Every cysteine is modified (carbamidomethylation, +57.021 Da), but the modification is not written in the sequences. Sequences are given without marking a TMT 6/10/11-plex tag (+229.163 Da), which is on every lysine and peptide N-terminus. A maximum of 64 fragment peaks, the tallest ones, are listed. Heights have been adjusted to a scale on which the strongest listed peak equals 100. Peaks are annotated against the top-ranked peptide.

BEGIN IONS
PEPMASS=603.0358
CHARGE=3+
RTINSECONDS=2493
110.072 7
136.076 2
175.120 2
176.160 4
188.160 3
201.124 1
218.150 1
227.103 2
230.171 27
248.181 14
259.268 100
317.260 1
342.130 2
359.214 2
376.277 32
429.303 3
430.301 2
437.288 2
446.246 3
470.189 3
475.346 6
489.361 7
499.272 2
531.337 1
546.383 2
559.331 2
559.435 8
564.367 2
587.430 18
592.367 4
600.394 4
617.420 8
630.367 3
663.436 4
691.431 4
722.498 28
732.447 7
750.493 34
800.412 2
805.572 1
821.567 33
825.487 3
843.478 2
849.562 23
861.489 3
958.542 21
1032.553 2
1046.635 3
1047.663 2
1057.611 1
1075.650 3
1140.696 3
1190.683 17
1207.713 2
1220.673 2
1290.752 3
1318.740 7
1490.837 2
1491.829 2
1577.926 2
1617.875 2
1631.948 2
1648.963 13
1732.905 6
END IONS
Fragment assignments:
y1 +K 376.28
y2 +I 489.36
y3 +Q 617.42
y4 +D 732.45
y5 +E 861.49
y6 +P 958.54
y7 +V 1057.61
y8 +Y 1220.67
b1 +K 587.43
b2 +Y 750.49
b3 +V 849.56
b5 +PE 1075.65
b6 +D 1190.68
b7 +Q 1318.74
y3-NH3 600.39
y5-H2O 843.48
a1 559.44
a2 722.50
a3 821.57
a5 1047.66
a7 1290.75
internal PE 227.10
internal PED 342.13
internal PEDQ 470.19
immonium Y 136.08
whole tag 230.17
Best match: KYVPEDQIK
Confidence: 99%
Competing matches: none found
Molecular formula: C75[13C]12H142N15[15N]3O22; Error: -0.2 ppm; Share of listed intensity explained: 58%; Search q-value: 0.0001; From protein: Amicoumacin kinase (amiN, O34640); Residues the ladder does not order: none

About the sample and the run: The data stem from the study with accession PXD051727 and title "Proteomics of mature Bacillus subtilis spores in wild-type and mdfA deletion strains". The sample comes from Bacillus subtilis PY79. Recorded for this sample: strain: PY79; material: mature spores; extract: high pH reversed-phase peptide fraction; fraction: 4. The enzyme used for digestion was trypsin. Analysis was carried out on Orbitrap Fusion.